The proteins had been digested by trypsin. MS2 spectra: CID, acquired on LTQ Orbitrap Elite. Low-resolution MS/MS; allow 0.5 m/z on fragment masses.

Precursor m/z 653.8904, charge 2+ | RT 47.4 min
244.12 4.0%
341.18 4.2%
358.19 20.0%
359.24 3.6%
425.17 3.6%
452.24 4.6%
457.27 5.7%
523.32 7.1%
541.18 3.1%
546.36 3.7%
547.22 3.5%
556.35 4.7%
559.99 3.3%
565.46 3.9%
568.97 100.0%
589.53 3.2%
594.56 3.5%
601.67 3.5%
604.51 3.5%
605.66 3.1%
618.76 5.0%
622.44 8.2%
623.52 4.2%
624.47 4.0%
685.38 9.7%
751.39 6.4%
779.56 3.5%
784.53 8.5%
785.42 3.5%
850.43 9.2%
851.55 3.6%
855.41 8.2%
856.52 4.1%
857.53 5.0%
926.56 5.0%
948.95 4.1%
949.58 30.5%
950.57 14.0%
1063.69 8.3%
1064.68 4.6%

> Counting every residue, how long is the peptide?
13 amino acid residues.

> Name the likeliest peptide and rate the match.
VAPLAAVEVVNPK (confident, 99%)

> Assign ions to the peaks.
y2 = 244.12; y3-NH3 = 341.18; y3 = 358.19; y3 M+1 = 359.24; b5 = 452.24; y4 = 457.27; b6 = 523.32; y5 = 556.35; y11²⁺ = 568.97; b7 = 622.44; b7 M+1 = 623.52; y6 = 685.38; b8 = 751.39; y7 = 784.53; y7 M+1 = 785.42; b9 = 850.43; b9 M+1 = 851.55; y8 = 855.41; y8 M+1 = 856.52; y9 = 926.56; b10 = 949.58; b10 M+1 = 950.57; b11 = 1063.69; b11 M+1 = 1064.68

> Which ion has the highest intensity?
The ion y11²⁺ accounts for m/z 568.97: the last 11 residues (PLAAVEVVNPK), charge 2+.

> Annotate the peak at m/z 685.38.
m/z 685.38 is labelled y6, which refers to the last 6 residues (EVVNPK), charge 1+.